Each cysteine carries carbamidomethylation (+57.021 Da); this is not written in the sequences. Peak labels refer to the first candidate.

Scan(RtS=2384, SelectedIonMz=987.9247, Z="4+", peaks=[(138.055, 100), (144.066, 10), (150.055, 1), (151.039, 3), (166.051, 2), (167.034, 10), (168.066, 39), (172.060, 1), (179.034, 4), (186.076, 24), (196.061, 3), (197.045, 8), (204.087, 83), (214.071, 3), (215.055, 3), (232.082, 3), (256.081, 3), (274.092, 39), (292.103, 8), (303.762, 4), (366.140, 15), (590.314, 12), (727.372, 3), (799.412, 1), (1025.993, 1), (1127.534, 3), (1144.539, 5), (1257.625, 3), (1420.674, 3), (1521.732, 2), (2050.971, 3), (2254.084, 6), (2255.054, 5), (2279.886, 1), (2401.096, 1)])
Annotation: no ion series assigned
Ranking: unidentified
Measured neutral mass: 3947.670 Da

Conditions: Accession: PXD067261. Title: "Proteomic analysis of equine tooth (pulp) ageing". Organism of origin: Equus caballus. Conditions of this sample: material: dental pulp of cheek tooth; extract: guanidine hydrochloride extract. The digest was prepared with trypsin. These spectra were measured on Q Exactive HF.